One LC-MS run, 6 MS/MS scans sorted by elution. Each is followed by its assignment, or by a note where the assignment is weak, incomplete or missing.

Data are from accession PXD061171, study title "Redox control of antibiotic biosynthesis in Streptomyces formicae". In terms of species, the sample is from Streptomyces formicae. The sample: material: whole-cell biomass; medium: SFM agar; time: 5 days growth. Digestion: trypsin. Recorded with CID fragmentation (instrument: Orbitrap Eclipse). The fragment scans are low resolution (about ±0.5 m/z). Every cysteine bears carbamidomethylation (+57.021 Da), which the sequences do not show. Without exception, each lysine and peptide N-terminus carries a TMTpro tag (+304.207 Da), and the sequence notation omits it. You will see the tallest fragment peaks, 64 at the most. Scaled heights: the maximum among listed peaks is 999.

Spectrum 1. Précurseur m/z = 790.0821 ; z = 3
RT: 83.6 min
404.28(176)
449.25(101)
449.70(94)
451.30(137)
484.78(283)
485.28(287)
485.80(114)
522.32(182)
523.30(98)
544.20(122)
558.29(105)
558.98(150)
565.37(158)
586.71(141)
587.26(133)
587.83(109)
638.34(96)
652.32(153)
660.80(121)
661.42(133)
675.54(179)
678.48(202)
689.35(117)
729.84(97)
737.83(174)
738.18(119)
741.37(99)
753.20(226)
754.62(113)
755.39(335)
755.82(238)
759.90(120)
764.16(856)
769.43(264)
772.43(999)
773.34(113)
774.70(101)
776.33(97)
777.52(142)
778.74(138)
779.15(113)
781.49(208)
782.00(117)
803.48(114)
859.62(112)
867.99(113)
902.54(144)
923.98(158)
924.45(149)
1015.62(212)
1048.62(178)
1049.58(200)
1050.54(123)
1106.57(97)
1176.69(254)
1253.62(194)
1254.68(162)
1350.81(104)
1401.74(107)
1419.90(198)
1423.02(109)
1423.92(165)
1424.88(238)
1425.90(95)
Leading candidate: HVQNNAFGFGGNNAISIFR via the M+1 peak 70% or something unlisted 30%
Fragment ions:
404.28(176) "unassigned"
449.25(101) "b5^2"
449.70(94) "unassigned"
451.30(137) "unassigned"
484.78(283) "b6^2"
485.28(287) "unassigned"
485.80(114) "unassigned"
522.32(182) "y4"
523.30(98) "unassigned"
544.20(122) "unassigned"
558.29(105) "b7^2"
558.98(150) "unassigned"
565.37(158) "unassigned"
586.71(141) "unassigned"
587.26(133) "unassigned"
587.83(109) "unassigned"
638.34(96) "unassigned"
652.32(153) "unassigned"
660.80(121) "b9^2"
661.42(133) "unassigned"
675.54(179) "unassigned"
678.48(202) "unassigned"
689.35(117) "b10^2 or y6-NH3"
729.84(97) "unassigned"
737.83(174) "unassigned"
738.18(119) "unassigned"
741.37(99) "unassigned"
753.20(226) "unassigned"
754.62(113) "unassigned"
755.39(335) "a4"
755.82(238) "unassigned"
759.90(120) "unassigned"
764.16(856) "unassigned"
769.43(264) "unassigned"
772.43(999) "unassigned"
773.34(113) "unassigned"
774.70(101) "b12^2"
776.33(97) "unassigned"
777.52(142) "unassigned"
778.74(138) "unassigned"
779.15(113) "unassigned"
781.49(208) "unassigned"
782.00(117) "unassigned"
803.48(114) "y7-NH3"
859.62(112) "unassigned"
867.99(113) "unassigned"
902.54(144) "unassigned"
923.98(158) "unassigned"
924.45(149) "unassigned"
1015.62(212) "unassigned"
1048.62(178) "y10"
1049.58(200) "unassigned"
1050.54(123) "unassigned"
1106.57(97) "unassigned"
1176.69(254) "unassigned"
1253.62(194) "unassigned"
1254.68(162) "unassigned"
1350.81(104) "unassigned"
1401.74(107) "unassigned"
1419.90(198) "unassigned"
1423.02(109) "unassigned"
1423.92(165) "unassigned"
1424.88(238) "unassigned"
1425.90(95) "unassigned"

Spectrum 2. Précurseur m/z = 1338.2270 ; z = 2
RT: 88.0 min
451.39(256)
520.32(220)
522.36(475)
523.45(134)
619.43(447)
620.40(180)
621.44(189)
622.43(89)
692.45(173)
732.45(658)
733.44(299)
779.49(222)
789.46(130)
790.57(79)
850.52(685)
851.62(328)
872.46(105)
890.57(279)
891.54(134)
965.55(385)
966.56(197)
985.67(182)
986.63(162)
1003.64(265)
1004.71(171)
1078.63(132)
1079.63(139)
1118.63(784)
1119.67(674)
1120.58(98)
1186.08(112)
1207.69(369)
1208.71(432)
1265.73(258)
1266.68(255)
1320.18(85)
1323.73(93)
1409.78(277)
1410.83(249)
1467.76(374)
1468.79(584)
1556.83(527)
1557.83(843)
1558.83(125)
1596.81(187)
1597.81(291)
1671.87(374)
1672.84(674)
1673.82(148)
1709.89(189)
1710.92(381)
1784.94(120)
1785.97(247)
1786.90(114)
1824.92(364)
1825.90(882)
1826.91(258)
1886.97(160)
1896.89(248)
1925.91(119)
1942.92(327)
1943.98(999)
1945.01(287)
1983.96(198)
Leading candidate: SQVIGTIDFSDEIDASAVAK via the M+1 peak 99%
Monoisotopic mass: 2673.4358 Da
Bonds covered: 17 of 19
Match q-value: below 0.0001
Protein's organism: Streptomyces formicae
Fragment ions:
451.39(256) "y1"
520.32(220) "b2"
522.36(475) "y2"
523.45(134) "y2 iso1"
619.43(447) "b3"
620.40(180) "b3 iso1"
621.44(189) "y3"
622.43(89) "y3 iso1"
692.45(173) "y4"
732.45(658) "b4"
733.44(299) "b4 iso1"
779.49(222) "y5"
789.46(130) "b5"
790.57(79) "b5 iso1"
850.52(685) "y6"
851.62(328) "y6 iso1"
872.46(105) "b6-H2O"
890.57(279) "b6"
891.54(134) "b6 iso1"
965.55(385) "y7"
966.56(197) "y7 iso1"
985.67(182) "b7-H2O"
986.63(162) "unassigned"
1003.64(265) "b7"
1004.71(171) "b7 iso1"
1078.63(132) "y8"
1079.63(139) "unassigned"
1118.63(784) "b8"
1119.67(674) "b8 iso1"
1120.58(98) "unassigned"
1186.08(112) "unassigned"
1207.69(369) "y9"
1208.71(432) "unassigned"
1265.73(258) "b9"
1266.68(255) "b9 iso1"
1320.18(85) "unassigned"
1323.73(93) "unassigned"
1409.78(277) "y11"
1410.83(249) "y11 iso1"
1467.76(374) "b11"
1468.79(584) "unassigned"
1556.83(527) "y12"
1557.83(843) "unassigned"
1558.83(125) "unassigned"
1596.81(187) "b12"
1597.81(291) "unassigned"
1671.87(374) "y13"
1672.84(674) "unassigned"
1673.82(148) "unassigned"
1709.89(189) "b13"
1710.92(381) "unassigned"
1784.94(120) "y14"
1785.97(247) "unassigned"
1786.90(114) "unassigned"
1824.92(364) "b14"
1825.90(882) "unassigned"
1826.91(258) "unassigned"
1886.97(160) "unassigned"
1896.89(248) "unassigned"
1925.91(119) "y16-NH3"
1942.92(327) "y16"
1943.98(999) "unassigned"
1945.01(287) "unassigned"
1983.96(198) "unassigned"

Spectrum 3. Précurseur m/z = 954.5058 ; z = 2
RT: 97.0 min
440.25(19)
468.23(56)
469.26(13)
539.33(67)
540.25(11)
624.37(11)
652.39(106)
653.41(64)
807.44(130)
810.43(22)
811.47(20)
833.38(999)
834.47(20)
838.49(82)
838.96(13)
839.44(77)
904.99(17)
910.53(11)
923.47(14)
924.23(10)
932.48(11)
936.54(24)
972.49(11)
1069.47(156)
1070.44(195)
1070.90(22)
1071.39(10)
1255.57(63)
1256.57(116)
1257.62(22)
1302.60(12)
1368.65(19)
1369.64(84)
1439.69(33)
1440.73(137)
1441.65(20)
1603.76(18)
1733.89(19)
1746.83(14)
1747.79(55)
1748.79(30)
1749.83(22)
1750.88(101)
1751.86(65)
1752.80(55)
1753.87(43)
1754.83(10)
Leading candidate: YALWPFGYTTVER via the M+1 peak 99%
Monoisotopic mass: 1905.9950 Da
Bonds covered: 5 of 12
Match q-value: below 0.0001
Protein's organism: Streptomyces formicae
Fragment ions:
440.25(19) "a1"
468.23(56) "b1"
469.26(13) "b1 iso1"
539.33(67) "b2"
540.25(11) "b2 iso1"
624.37(11) "a3"
652.39(106) "b3"
653.41(64) "unassigned"
807.44(130) "y7-H2O"
810.43(22) "a4"
811.47(20) "unassigned"
833.38(999) "unassigned"
834.47(20) "unassigned"
838.49(82) "b4"
838.96(13) "unassigned"
839.44(77) "unassigned"
904.99(17) "unassigned"
910.53(11) "unassigned"
923.47(14) "unassigned"
924.23(10) "unassigned"
932.48(11) "unassigned"
936.54(24) "unassigned"
972.49(11) "unassigned"
1069.47(156) "y9"
1070.44(195) "unassigned"
1070.90(22) "unassigned"
1071.39(10) "unassigned"
1255.57(63) "y10"
1256.57(116) "unassigned"
1257.62(22) "unassigned"
1302.60(12) "b8"
1368.65(19) "unassigned"
1369.64(84) "unassigned"
1439.69(33) "y12"
1440.73(137) "unassigned"
1441.65(20) "unassigned"
1603.76(18) "unassigned"
1733.89(19) "unassigned"
1746.83(14) "unassigned"
1747.79(55) "unassigned"
1748.79(30) "unassigned"
1749.83(22) "unassigned"
1750.88(101) "unassigned"
1751.86(65) "unassigned"
1752.80(55) "unassigned"
1753.87(43) "unassigned"
1754.83(10) "unassigned"

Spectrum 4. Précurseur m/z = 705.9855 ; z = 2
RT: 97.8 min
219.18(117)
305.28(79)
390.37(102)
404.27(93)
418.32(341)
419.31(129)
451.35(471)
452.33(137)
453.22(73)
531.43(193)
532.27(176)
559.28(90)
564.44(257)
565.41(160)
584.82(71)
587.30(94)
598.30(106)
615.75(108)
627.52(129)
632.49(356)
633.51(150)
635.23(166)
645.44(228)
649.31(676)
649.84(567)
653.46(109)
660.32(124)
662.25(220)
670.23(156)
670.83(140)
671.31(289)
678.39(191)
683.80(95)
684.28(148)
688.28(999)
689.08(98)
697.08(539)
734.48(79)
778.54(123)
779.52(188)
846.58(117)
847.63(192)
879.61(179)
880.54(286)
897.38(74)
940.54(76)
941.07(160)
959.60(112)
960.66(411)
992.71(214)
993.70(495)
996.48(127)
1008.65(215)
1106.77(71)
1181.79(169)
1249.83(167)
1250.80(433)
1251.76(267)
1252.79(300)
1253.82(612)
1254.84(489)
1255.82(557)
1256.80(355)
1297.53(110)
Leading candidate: LLTTLLK via the M+1 peak 95%
Monoisotopic mass: 1408.9514 Da
Bonds covered: 5 of 6
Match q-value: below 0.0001
Protein's organism: Streptomyces formicae
Fragment ions:
219.18(117) "unassigned"
305.28(79) "unassigned"
390.37(102) "a1"
404.27(93) "unassigned"
418.32(341) "b1"
419.31(129) "b1 iso1"
451.35(471) "y1"
452.33(137) "y1 iso1"
453.22(73) "unassigned"
531.43(193) "b2"
532.27(176) "unassigned"
559.28(90) "unassigned"
564.44(257) "y2"
565.41(160) "unassigned"
584.82(71) "unassigned"
587.30(94) "unassigned"
598.30(106) "unassigned"
615.75(108) "unassigned"
627.52(129) "unassigned"
632.49(356) "b3"
633.51(150) "b3 iso1"
635.23(166) "unassigned"
645.44(228) "unassigned"
649.31(676) "unassigned"
649.84(567) "unassigned"
653.46(109) "unassigned"
660.32(124) "unassigned"
662.25(220) "unassigned"
670.23(156) "unassigned"
670.83(140) "unassigned"
671.31(289) "unassigned"
678.39(191) "unassigned"
683.80(95) "unassigned"
684.28(148) "unassigned"
688.28(999) "unassigned"
689.08(98) "unassigned"
697.08(539) "unassigned"
734.48(79) "unassigned"
778.54(123) "y4"
779.52(188) "unassigned"
846.58(117) "b5"
847.63(192) "unassigned"
879.61(179) "y5"
880.54(286) "unassigned"
897.38(74) "unassigned"
940.54(76) "unassigned"
941.07(160) "unassigned"
959.60(112) "b6"
960.66(411) "unassigned"
992.71(214) "y6"
993.70(495) "unassigned"
996.48(127) "unassigned"
1008.65(215) "unassigned"
1106.77(71) "unassigned"
1181.79(169) "unassigned"
1249.83(167) "unassigned"
1250.80(433) "unassigned"
1251.76(267) "unassigned"
1252.79(300) "unassigned"
1253.82(612) "unassigned"
1254.84(489) "unassigned"
1255.82(557) "unassigned"
1256.80(355) "unassigned"
1297.53(110) "unassigned"

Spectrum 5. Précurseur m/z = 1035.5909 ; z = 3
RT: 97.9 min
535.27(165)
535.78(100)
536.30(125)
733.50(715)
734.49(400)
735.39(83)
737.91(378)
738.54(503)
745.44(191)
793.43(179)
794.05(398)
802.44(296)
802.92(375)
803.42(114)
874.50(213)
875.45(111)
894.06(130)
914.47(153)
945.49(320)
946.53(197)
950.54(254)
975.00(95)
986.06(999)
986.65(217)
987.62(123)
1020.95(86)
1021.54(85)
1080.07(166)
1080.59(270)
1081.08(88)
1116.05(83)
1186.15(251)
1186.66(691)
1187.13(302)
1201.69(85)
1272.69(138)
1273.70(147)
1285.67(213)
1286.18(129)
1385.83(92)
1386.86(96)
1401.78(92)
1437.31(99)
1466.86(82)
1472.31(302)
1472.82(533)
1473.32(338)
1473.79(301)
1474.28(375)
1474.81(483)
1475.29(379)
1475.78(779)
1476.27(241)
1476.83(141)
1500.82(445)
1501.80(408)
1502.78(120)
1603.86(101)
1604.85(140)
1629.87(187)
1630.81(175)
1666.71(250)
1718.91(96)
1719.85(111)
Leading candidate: TEPIELTLALDEPKPDGFLLAGR via the M+1 peak 99%
Monoisotopic mass: 3102.7462 Da
Bonds covered: 12 of 22
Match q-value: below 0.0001
Protein's organism: Streptomyces formicae
Fragment ions:
535.27(165) "b2"
535.78(100) "unassigned"
536.30(125) "unassigned"
733.50(715) "y7"
734.49(400) "y7 iso1"
735.39(83) "unassigned"
737.91(378) "y11^2"
738.54(503) "unassigned"
745.44(191) "b4"
793.43(179) "y12-H2O^2"
794.05(398) "unassigned"
802.44(296) "unassigned"
802.92(375) "y12^2"
803.42(114) "unassigned"
874.50(213) "b5"
875.45(111) "b5 iso1"
894.06(130) "unassigned"
914.47(153) "unassigned"
945.49(320) "y9"
946.53(197) "y9 iso1"
950.54(254) "unassigned"
975.00(95) "unassigned"
986.06(999) "unassigned"
986.65(217) "unassigned"
987.62(123) "unassigned"
1020.95(86) "unassigned"
1021.54(85) "unassigned"
1080.07(166) "unassigned"
1080.59(270) "b14^2"
1081.08(88) "unassigned"
1116.05(83) "y18^2"
1186.15(251) "unassigned"
1186.66(691) "b16^2"
1187.13(302) "unassigned"
1201.69(85) "b8"
1272.69(138) "b9"
1273.70(147) "unassigned"
1285.67(213) "y21^2"
1286.18(129) "unassigned"
1385.83(92) "b10"
1386.86(96) "b10 iso1"
1401.78(92) "b20^2"
1437.31(99) "b21^2"
1466.86(82) "unassigned"
1472.31(302) "unassigned"
1472.82(533) "unassigned"
1473.32(338) "unassigned"
1473.79(301) "unassigned"
1474.28(375) "unassigned"
1474.81(483) "y11"
1475.29(379) "unassigned"
1475.78(779) "unassigned"
1476.27(241) "unassigned"
1476.83(141) "unassigned"
1500.82(445) "b11"
1501.80(408) "b11 iso1"
1502.78(120) "unassigned"
1603.86(101) "y12"
1604.85(140) "unassigned"
1629.87(187) "b12"
1630.81(175) "b12 iso1"
1666.71(250) "unassigned"
1718.91(96) "y13"
1719.85(111) "y13 iso1"

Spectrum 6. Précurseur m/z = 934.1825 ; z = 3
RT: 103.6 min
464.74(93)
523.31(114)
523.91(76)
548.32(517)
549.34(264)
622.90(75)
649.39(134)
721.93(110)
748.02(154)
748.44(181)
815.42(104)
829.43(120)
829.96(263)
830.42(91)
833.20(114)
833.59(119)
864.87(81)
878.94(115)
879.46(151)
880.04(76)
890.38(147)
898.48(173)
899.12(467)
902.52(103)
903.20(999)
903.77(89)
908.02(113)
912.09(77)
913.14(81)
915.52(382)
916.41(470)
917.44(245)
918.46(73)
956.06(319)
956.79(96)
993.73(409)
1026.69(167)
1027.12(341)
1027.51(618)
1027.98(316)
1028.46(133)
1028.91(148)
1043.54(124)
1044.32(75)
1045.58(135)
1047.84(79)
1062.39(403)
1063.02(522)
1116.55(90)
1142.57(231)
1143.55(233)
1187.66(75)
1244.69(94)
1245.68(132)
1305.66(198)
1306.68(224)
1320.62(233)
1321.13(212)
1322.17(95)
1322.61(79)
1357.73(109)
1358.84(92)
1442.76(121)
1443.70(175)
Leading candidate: EQLASLVAAGIHYVQPGIESLSGR via the M+1 peak 99%
Monoisotopic mass: 2798.5251 Da
Bonds covered: 11 of 23
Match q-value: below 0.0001
Protein's organism: Streptomyces formicae
Fragment ions:
464.74(93) "unassigned"
523.31(114) "unassigned"
523.91(76) "unassigned"
548.32(517) "unassigned"
549.34(264) "unassigned"
622.90(75) "b10^2"
649.39(134) "unassigned"
721.93(110) "y13^2"
748.02(154) "b12^2"
748.44(181) "unassigned"
815.42(104) "b5-H2O"
829.43(120) "unassigned"
829.96(263) "b13^2"
830.42(91) "unassigned"
833.20(114) "unassigned"
833.59(119) "b5 or y16-H2O^2"
864.87(81) "unassigned"
878.94(115) "unassigned"
879.46(151) "b14^2"
880.04(76) "unassigned"
890.38(147) "unassigned"
898.48(173) "y9-NH3"
899.12(467) "unassigned"
902.52(103) "unassigned"
903.20(999) "unassigned"
903.77(89) "unassigned"
908.02(113) "unassigned"
912.09(77) "unassigned"
913.14(81) "unassigned"
915.52(382) "y9"
916.41(470) "unassigned"
917.44(245) "unassigned"
918.46(73) "unassigned"
956.06(319) "unassigned"
956.79(96) "unassigned"
993.73(409) "unassigned"
1026.69(167) "unassigned"
1027.12(341) "unassigned"
1027.51(618) "y20^2"
1027.98(316) "unassigned"
1028.46(133) "unassigned"
1028.91(148) "unassigned"
1043.54(124) "y10"
1044.32(75) "unassigned"
1045.58(135) "b7"
1047.84(79) "unassigned"
1062.39(403) "unassigned"
1063.02(522) "y21^2"
1116.55(90) "b8"
1142.57(231) "y11"
1143.55(233) "unassigned"
1187.66(75) "b9"
1244.69(94) "b10"
1245.68(132) "unassigned"
1305.66(198) "y12"
1306.68(224) "unassigned"
1320.62(233) "unassigned"
1321.13(212) "unassigned"
1322.17(95) "unassigned"
1322.61(79) "unassigned"
1357.73(109) "b11"
1358.84(92) "b11 iso1"
1442.76(121) "y13"
1443.70(175) "unassigned"